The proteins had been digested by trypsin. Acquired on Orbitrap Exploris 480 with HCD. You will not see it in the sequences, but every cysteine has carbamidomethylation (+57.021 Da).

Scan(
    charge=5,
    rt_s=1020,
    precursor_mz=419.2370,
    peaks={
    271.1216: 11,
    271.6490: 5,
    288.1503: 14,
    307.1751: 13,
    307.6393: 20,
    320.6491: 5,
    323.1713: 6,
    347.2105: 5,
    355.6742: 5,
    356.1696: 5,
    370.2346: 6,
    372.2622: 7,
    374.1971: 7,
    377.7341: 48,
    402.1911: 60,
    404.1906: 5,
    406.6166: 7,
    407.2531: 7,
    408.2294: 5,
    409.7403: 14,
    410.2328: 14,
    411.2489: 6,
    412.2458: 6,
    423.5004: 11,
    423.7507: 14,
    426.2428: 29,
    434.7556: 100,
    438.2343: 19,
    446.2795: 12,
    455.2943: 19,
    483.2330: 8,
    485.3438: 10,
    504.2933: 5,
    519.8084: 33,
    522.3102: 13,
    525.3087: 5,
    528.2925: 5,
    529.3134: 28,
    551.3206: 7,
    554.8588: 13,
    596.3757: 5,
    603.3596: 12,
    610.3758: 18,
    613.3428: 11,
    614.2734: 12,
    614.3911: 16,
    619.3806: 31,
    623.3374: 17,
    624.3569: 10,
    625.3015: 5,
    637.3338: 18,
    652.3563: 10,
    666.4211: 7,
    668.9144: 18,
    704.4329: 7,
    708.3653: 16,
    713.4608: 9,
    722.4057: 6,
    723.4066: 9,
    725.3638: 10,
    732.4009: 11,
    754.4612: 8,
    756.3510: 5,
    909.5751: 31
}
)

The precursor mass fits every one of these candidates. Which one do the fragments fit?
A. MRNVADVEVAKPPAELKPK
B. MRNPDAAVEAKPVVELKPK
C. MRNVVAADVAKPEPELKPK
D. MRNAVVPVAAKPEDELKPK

Option B.

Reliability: 0.99
Annotated peaks:
y3	372.26
y4	485.34
y5	614.39
y6	713.46
y8	909.58
y8²⁺	455.29
y10²⁺	554.86
y10³⁺	370.23
y11²⁺	619.38
y12²⁺	668.91
y12³⁺	446.28
y13²⁺	704.43
b2	288.15
b3	402.19
b5	614.27
b5²⁺	307.64
b7	756.35
y5-H2O	596.38
y11-H2O²⁺	610.38
b2-NH3	271.12
a3	374.20
int. RNPD	483.23
int. PVVELK	666.42